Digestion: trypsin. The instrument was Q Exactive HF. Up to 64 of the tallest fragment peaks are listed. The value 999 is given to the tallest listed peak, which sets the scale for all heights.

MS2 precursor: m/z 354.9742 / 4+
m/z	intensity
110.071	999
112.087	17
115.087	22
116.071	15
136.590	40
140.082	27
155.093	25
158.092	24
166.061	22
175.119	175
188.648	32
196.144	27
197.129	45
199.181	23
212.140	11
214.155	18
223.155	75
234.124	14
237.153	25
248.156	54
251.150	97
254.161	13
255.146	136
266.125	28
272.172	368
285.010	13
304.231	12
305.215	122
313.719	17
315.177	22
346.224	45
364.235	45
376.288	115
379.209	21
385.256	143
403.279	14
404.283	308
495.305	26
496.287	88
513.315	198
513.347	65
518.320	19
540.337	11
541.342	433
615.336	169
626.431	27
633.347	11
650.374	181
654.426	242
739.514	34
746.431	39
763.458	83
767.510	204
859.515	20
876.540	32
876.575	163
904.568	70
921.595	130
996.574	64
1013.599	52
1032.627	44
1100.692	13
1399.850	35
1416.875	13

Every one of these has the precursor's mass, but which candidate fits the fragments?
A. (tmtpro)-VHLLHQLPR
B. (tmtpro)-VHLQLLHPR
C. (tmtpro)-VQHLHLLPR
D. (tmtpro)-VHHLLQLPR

Option A. Counting the matched b and y ions gives 15 for A, 9 for B, 7 for C and 11 for D.

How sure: very high
Annotated peaks: H immonium at 110.07 | b2 at 541.34 | y2 at 272.17 | b1 at 404.28 | b3 at 654.43 | b4 at 767.51 | y4 at 513.32 | y5 at 650.37 | y1 at 175.12 | a5 at 876.58 | y3 at 385.26 | y2-NH3 at 255.15 | intact tag at 305.22 | a1 at 376.29 | HL internal at 251.15 | y4-NH3 at 496.29 | y6 at 763.46 | HL-CO internal at 223.16 | b5 at 904.57 | a2 at 513.35 | y8-NH3 at 996.57 | y8 at 1013.60 | HLL internal at 364.24 | b6 at 1032.63 | y2++ at 136.59 | y6-NH3 at 746.43 | a4 at 739.51 | y7 at 876.54 | HQ internal at 266.13 | a3 at 626.43 | y4-H2O at 495.31 | y1-NH3 at 158.09 | LHQ internal at 379.21 | y7-NH3 at 859.52 | R-NH3 immonium at 112.09 | y2-H2O at 254.16 | parent at 1416.88 | y5-NH3 at 633.35